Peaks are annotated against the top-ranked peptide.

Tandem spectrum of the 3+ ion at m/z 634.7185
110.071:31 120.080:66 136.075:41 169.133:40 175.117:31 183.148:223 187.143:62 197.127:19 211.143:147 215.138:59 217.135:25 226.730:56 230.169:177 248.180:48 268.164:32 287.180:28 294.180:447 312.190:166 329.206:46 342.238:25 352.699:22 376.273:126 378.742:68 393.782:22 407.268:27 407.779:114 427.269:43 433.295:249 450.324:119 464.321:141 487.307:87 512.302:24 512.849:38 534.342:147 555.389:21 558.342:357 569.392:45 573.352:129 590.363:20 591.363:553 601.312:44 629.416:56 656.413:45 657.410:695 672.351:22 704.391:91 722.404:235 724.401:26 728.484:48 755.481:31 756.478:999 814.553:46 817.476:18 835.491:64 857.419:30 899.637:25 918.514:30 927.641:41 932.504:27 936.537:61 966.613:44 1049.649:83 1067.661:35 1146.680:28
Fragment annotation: 376.27 = y1 +K[TMT6plex] | 433.30 = y2 +G | 534.34 = y3 +T | 591.36 = y4 +G | 722.40 = y5 +M | 835.49 = y6 +L | 936.54 = y7 +T | 1146.68 = y9 +PI | 487.31 = b3 +[TMT6plex]-TGV | 558.34 = b4 +A | 657.41 = b5 +V | 756.48 = b6 +V | 966.61 = b8 +PI | 1067.66 = b9 +T | 573.35 = y4-H2O | 287.18 = y4-H2O²⁺ | 704.39 = y5-H2O | 352.70 = y5-H2O²⁺ | 817.48 = y6-H2O | 629.42 = a5 | 728.48 = a6 | 169.13 = internal VP-CO | 183.15 = internal PI-CO | 187.14 = internal IT-CO | 197.13 = internal VP | 211.14 = internal PI | 215.14 = internal IT | 294.18 = internal PIT-H2O | 312.19 = internal PIT | 230.17 = tag ion
Sequence: [TMT6plex]-TGVAVVPITLMGTGK[TMT6plex] [99%]
Modifications: a TMT 6/10/11-plex tag on the N-terminus and a TMT 6/10/11-plex tag on K15; Chemical formula: C80[13C]8H154N18[15N]2O23S; Calculated mass: 1901.1426 Da; Error: -4.7 ppm; Explained intensity: 78%; Bond coverage: 11 of 14; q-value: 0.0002; Measured neutral mass: 1901.134 Da; Order taken from the database: T1-V3, P7-I8

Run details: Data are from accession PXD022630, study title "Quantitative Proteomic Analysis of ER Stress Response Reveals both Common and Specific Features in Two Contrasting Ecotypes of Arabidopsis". Organism of origin: Arabidopsis thaliana. Recorded for this sample: material: whole seedlings. Enzyme: trypsin. The peptide ions were fragmented by HCD; the mass spectrometer was Q Exactive.